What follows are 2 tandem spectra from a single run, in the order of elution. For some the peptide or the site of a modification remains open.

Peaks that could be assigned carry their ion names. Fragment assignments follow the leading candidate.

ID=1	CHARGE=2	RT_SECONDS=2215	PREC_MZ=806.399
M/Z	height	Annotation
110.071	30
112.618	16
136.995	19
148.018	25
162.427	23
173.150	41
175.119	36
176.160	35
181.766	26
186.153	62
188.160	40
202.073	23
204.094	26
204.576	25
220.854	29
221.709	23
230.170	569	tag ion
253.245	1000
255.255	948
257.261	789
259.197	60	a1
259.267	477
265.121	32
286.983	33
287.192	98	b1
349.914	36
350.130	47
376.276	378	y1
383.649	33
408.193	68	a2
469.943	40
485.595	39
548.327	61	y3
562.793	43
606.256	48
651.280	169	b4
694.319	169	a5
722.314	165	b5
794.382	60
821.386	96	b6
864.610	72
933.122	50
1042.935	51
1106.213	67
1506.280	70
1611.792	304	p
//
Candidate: [+229.1629]-GC[+45.9877]TNAVENGDK[+229.1629], 75%; another sequence or form, 25%

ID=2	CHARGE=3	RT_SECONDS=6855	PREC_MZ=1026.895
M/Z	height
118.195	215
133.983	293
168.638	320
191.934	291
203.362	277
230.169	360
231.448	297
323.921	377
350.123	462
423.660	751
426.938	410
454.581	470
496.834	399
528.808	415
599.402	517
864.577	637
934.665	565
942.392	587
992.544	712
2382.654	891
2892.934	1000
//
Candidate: unassigned

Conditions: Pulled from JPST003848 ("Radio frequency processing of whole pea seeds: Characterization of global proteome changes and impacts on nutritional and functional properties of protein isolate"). Species: Lathyrus oleraceus subsp. oleraceus. Digestion protease: trypsin. For these measurements the instrument was Q Exactive.